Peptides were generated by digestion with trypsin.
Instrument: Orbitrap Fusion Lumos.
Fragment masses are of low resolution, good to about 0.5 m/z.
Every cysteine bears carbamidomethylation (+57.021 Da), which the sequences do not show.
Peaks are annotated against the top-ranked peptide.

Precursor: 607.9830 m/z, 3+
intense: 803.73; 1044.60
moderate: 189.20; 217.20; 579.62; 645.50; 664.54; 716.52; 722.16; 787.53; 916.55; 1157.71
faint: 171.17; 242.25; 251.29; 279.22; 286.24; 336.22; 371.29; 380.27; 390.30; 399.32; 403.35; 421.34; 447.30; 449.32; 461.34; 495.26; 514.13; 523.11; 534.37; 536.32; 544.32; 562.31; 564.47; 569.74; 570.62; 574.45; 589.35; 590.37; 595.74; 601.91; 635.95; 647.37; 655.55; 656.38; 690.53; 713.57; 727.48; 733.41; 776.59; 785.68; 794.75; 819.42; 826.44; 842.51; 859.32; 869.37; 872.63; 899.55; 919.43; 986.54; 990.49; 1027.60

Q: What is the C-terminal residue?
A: R = arginine.

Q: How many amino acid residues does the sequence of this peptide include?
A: A total of 17 residues.

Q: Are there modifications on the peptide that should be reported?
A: The answer is no.

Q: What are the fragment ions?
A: 189.20 a2 | 217.20 b2 | 286.24 y2-NH3 | 380.27 b3 | 390.30 y3 | 461.34 y4 | 495.26 b4 | 523.11 y10²⁺ | 574.45 y5 | 579.62 y11²⁺ | 589.35 b11²⁺ | 635.95 y12²⁺ | 645.50 y6 | 647.37 b6-H2O | 664.54 y13²⁺ | 716.52 y7 | 722.16 y14²⁺ | 787.53 y8 | 803.73 y15²⁺ | 899.55 y9-NH3 | 916.55 y9 | 1027.60 y10-NH3 | 1044.60 y10 | 1157.71 y11

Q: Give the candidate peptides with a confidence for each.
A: SEYDGLIQEAAALASKR
Match confidence: 99%
Alternatives: none close

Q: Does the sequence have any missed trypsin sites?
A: 1 skipped, after K16.

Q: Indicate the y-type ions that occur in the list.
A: y3, y4, y5, y6, y7, y8, y9, y10, y11, y12, y13, y14 and y15.

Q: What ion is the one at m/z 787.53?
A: m/z 787.53 represents y8, namely the last 8 residues (AAALASKR), charge 1+.

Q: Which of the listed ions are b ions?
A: b2, b3, b4 and b11.